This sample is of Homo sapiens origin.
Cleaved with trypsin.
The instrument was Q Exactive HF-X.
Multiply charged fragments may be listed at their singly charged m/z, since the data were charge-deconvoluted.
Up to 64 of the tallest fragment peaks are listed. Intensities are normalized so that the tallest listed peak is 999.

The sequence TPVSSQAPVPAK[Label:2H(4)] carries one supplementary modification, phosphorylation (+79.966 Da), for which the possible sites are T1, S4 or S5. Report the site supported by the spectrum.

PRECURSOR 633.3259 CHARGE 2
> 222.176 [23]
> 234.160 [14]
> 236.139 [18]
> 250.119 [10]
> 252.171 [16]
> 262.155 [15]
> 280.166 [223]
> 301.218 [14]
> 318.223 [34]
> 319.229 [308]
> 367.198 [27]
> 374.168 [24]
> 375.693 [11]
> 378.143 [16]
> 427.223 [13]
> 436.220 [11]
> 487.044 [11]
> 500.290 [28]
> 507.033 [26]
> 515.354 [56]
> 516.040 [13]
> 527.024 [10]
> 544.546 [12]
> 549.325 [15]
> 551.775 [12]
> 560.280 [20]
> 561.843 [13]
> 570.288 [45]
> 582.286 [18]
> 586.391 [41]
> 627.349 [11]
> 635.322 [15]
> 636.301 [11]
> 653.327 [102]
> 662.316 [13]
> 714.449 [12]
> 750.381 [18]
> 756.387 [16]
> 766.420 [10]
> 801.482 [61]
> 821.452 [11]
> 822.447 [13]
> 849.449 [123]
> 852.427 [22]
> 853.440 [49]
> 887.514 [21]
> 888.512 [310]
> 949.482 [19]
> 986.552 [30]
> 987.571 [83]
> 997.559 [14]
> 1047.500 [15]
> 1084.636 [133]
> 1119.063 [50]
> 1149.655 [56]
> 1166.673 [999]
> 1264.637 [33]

Answer: T1 (T[Phospho]PVSSQAPVPAK[Label:2H(4)]). The signal assigned to y9 at 888.512, y10 at 987.571 and y11 at 1084.636 is compatible with T1 and not with S4. Fits T1, not S5: y9 at 888.512, y10 at 987.571 and y11 at 1084.636.

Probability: 99%
Peak assignments: 222.18 -> y2 | 280.17 -> b3-H3PO4 | 301.22 -> y3-H2O | 319.23 -> y3 | 367.20 -> b4-H3PO4 | 374.17 -> internal SSQA | 378.14 -> b3 | 515.35 -> y5 | 570.29 -> internal PVSSQA | 582.29 -> b6-H3PO4 | 586.39 -> y6 | 653.33 -> b7-H3PO4 | 714.45 -> y7 | 750.38 -> b8-H3PO4 | 801.48 -> y8 | 849.45 -> b9-H3PO4 | 888.51 -> y9 | 987.57 -> y10 | 1084.64 -> y11